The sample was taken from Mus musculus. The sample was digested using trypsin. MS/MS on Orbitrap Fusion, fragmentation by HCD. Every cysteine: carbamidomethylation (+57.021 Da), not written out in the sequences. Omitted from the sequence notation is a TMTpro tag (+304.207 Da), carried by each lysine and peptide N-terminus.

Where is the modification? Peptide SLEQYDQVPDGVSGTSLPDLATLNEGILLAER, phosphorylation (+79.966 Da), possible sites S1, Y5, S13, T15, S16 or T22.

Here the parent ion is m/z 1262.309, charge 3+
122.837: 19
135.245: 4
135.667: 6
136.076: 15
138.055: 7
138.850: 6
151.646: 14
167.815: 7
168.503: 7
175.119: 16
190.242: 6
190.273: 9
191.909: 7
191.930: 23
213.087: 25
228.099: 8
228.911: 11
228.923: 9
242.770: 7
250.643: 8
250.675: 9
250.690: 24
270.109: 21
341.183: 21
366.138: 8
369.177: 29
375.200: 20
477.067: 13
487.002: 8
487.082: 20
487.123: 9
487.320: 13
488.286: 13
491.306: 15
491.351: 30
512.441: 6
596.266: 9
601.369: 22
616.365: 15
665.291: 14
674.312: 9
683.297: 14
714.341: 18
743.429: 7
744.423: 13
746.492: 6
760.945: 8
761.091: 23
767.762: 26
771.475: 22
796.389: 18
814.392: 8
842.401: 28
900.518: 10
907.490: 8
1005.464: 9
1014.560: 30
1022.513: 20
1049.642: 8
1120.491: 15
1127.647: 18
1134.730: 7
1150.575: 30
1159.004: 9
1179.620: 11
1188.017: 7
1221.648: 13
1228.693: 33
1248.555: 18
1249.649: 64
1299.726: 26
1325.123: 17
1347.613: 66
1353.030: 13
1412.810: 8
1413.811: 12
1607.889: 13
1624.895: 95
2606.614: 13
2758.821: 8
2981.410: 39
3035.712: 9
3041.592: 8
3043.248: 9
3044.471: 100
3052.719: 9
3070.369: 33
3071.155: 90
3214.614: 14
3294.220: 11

Result: site S1, S[Phospho]LEQYDQVPDGVSGTSLPDLATLNEGILLAER. ion(s): b3 at 714.341 and b4 at 842.401 | fits: S1 | does not fit: Y5. Ion(s) b4 at 842.401, b7 at 1248.555 and b8 at 1347.613: match for S1, no match for S13. S1, not T15, is consistent with b4 at 842.401, b7 at 1248.555 and b8 at 1347.613.

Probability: 99%
Interpreted peaks: 136.076 (imm Y) | 175.119 (y1) | 213.087 (int(PD)) | 270.109 (int(PDG)) | 369.177 (int(VPDG)) | 375.200 (y3) | 487.320 (b2-H3PO4) | 488.286 (y4) | 601.369 (y5) | 616.365 (b3-H3PO4) | 714.341 (b3) | 744.423 (b4-H3PO4) | 771.475 (y7) | 842.401 (b4) | 900.518 (y8) | 907.490 (b5-H3PO4) | 1005.464 (b5) | 1014.560 (y9) | 1022.513 (b6-H3PO4) | 1120.491 (b6) | 1127.647 (y10) | 1150.575 (b7-H3PO4) | 1228.693 (y11) | 1248.555 (b7) | 1249.649 (b8-H3PO4) | 1299.726 (y12) | 1347.613 (b8) | 1412.810 (y13) | 1413.811 (y13 isotope) | 1624.895 (y15)